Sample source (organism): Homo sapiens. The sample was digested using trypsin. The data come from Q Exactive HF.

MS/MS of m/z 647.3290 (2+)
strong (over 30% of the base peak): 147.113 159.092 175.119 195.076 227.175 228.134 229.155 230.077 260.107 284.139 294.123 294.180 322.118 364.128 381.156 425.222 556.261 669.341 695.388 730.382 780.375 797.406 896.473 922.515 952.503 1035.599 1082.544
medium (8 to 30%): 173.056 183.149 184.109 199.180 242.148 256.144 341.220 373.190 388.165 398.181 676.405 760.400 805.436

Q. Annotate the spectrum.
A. y1 +K 147.113; y2 +F 294.180; y3 +M 425.222; y4 +M 556.261; y5 +I 669.341; y6 +Q 797.406; y7 +V 896.473; y8 +W 1082.544; b3 +NPW 398.181; y6-NH3 780.375; b2-NH3 195.076; b3-NH3 381.156; a2 184.109; VQI internal 341.220; QIM internal 373.190; immonium W 159.092

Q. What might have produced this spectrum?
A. NPWVQIMMFK (very high)

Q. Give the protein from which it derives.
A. Small ribosomal subunit protein mS25 (MRPS25, P82663), residues 59 to 68.